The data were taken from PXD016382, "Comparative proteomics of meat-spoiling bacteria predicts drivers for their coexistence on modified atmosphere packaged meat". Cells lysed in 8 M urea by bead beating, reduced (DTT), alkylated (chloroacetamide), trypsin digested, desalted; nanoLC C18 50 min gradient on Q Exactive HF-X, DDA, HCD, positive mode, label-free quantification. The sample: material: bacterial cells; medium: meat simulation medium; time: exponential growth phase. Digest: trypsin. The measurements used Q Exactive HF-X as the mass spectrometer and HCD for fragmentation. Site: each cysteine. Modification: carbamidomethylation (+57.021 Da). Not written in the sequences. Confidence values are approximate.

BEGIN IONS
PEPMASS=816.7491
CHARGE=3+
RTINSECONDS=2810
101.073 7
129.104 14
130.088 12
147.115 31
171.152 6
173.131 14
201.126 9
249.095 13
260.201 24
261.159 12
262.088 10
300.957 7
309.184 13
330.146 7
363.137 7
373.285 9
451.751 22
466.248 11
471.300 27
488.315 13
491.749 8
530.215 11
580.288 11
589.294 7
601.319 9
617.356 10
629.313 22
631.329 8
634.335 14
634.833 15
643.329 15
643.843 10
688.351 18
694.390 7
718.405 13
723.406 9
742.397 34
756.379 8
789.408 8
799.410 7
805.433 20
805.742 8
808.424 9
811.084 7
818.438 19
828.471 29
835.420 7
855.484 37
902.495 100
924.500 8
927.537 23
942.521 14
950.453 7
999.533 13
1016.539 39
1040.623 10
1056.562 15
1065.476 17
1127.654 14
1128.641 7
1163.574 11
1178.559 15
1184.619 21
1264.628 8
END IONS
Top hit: SLGAHYIISGGQTM(ox)NPSTEDILK
Certainty: 99%
Alternatives: none
Mods: oxidation on M14
Formula: C105H170N28O37S
Calculated monoisotopic mass: 2447.2002 Da
Backbone bonds with an ion: 19 of 22
Precursor neutral mass: 2447.225 Da
Ions assigned:
147.12 y(1)
260.20 y(2)
373.29 y(3)
488.32 y(4)
617.36 y(5)
309.18 y(5)(2+)
718.41 y(6)
805.43 y(7)
902.50 y(8)
451.75 y(8)(2+)
1016.54 y(9)
1163.57 y(10)
1264.63 y(11)
201.13 b(2)
466.25 b(5)
629.31 b(6)
742.40 b(7)
855.48 b(8)
942.52 b(9)
999.53 b(10)
1056.56 b(11)
1184.62 b(12)
129.10 y(1)-H2O
130.09 y(1)-NH3
924.50 b(9)-H2O
634.34 b(13)-H2O(2+)
634.83 b(13)-NH3(2+)
173.13 a(2)
601.32 a(6)
811.08 prec-NH3(3+)
249.10 int(TM(ox))
262.09 int(M(ox)N)
330.15 int(SGGQ)
363.14 int(TM(ox)N)
530.22 int(PSTED)
101.07 imm Q
Probably co-isolated: STGPYSLVTQQPLGGK (2+), giving y(3) 261.16, y(5) 471.30, y(8) 828.47, y(9) 927.54, y(10) 1040.62, y(11) 1127.65